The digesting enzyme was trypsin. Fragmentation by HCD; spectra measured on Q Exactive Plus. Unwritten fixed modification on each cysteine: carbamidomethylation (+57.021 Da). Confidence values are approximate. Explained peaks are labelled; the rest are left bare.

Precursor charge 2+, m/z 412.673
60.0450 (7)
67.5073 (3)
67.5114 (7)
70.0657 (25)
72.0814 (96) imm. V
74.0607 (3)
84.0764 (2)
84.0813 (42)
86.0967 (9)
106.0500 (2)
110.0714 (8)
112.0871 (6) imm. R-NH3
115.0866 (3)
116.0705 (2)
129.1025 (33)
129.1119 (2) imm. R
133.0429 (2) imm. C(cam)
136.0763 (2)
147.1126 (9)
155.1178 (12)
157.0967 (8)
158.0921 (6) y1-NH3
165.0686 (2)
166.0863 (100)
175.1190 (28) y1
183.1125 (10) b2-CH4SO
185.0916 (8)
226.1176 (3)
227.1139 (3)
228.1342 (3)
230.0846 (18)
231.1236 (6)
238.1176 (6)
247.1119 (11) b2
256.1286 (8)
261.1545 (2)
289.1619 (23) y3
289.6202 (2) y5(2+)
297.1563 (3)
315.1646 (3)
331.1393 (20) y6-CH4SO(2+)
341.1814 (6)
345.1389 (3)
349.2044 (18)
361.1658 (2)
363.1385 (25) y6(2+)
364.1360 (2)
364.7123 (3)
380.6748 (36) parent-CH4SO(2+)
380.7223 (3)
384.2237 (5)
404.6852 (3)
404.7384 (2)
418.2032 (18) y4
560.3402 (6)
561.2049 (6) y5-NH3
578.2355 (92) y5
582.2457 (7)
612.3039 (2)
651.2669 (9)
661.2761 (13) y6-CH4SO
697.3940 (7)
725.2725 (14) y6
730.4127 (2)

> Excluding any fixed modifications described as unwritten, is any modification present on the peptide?
Yes, modified as follows: oxidation on M2.

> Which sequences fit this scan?
VM(+15.99)CEGGR
Est. probability: 0.99

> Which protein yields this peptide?
Tyrosine-protein phosphatase non-receptor type 6 (PTPN6, P29350), residues 169 to 175.